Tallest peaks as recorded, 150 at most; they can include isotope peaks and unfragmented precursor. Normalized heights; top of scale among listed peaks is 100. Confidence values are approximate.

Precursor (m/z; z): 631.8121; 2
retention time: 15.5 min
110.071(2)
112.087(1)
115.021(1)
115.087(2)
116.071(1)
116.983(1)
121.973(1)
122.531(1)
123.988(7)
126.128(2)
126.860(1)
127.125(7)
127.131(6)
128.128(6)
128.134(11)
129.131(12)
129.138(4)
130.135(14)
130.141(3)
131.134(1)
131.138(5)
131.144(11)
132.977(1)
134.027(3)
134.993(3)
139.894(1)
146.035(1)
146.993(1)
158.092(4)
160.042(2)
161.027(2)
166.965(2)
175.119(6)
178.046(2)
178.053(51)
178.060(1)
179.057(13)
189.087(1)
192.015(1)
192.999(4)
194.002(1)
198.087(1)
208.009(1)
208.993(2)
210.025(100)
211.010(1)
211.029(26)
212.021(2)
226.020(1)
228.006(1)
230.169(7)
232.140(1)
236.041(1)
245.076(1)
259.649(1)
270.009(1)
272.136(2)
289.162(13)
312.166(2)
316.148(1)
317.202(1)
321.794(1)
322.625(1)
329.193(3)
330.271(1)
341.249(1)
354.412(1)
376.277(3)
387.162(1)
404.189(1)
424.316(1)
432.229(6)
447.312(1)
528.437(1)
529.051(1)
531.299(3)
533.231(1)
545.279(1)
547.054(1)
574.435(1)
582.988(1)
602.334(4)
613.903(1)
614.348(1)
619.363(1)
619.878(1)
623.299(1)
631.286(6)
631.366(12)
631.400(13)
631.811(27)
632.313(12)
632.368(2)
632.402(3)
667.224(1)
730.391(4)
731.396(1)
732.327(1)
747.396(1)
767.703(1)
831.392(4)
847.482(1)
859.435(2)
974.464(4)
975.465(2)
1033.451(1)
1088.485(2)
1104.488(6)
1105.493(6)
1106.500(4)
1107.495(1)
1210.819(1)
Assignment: (+229.16)-SDVAQEDGGR - 0.99
Chemical formula: C47[13C]4H84N15[15N]O21
Theoretical neutral mass: 1261.6101 Da
Backbone bonds with an ion: 9 of 9
Protein's organism: Mus musculus
Neutral mass: 1261.610 Da
Order not shown by the fragments: none
Peak labels: 112.087 [Imm-R-NH3], 126.128 [reporter], 127.125 [reporter], 127.131 [reporter], 128.128 [reporter], 128.134 [reporter], 129.131 [reporter], 129.138 [reporter], 130.135 [reporter], 130.141 [reporter], 131.134 [reporter], 131.138 [reporter], 131.144 [reporter], 158.092 [y1-NH3], 175.119 [y1], 230.169 [whole tag], 232.140 [y2], 272.136 [y3-NH3], 289.162 [y3], 317.202 [b1], 387.162 [y4-NH3], 404.189 [y4], 432.229 [b2], 531.299 [b3], 533.231 [y5], 602.334 [b4], 623.299 [p-NH3++], 631.811 [p++], 632.313 [p++ iso1], 730.391 [b5], 731.396 [b5 iso1], 732.327 [y7], 831.392 [y8], 859.435 [b6], 974.464 [b7], 975.465 [b7 iso1]

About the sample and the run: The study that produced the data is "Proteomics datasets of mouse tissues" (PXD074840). The specimen is from Mus musculus. Recorded for this sample: strain: C57BL/6N; sex: male and female mixed in TMT set. Proteolysis: trypsin. Instrument: Orbitrap Exploris 240; fragmentation: HCD.